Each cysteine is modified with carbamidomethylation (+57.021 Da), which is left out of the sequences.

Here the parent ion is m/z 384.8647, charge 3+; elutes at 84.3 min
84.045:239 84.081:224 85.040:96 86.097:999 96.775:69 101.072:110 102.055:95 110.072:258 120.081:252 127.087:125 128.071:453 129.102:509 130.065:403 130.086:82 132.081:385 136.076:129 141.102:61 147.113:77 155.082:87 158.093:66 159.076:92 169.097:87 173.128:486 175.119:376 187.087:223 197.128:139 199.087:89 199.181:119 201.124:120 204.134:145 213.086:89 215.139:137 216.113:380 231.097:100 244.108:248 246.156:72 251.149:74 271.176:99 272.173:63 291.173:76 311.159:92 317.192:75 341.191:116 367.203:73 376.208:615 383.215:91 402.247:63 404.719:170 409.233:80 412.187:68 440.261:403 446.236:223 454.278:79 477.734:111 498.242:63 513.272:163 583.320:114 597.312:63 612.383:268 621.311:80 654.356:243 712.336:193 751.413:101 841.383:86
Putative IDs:
#1 GWTGPAT(fo)LHGK, strong, 90%
Modified residues: formylation on T7
Elemental formula: C52H77N15O15
Intensity explained: 40%
Bonds covered: 9 of 10
Neutral mass: 1151.572 Da
Identified fragments: imm(K-NH3) 84.081 | imm(L/I) 86.097 | imm(H) 110.072 | y1-H2O 129.102 | y1-NH3 130.086 | y1 147.113 | y2 204.134 | a2 216.113 | b2 244.108 | y3 341.191 | y7-H2O 2+ 367.203 | y7 2+ 376.208 | y8 2+ 404.719 | y9-H2O 2+ 446.236 | y4 454.278 | y5 583.320 | y6 654.356 | y7 751.413

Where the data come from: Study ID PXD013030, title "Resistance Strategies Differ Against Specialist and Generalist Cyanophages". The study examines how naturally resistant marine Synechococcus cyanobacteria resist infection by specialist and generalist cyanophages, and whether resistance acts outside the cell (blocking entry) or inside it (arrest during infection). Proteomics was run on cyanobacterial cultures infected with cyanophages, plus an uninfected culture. Sample conditions: organism: Synechococcus; treatment: cyanophage infection. Protein cleavage by trypsin. The peptide ions were fragmented by HCD; the mass spectrometer was Q Exactive.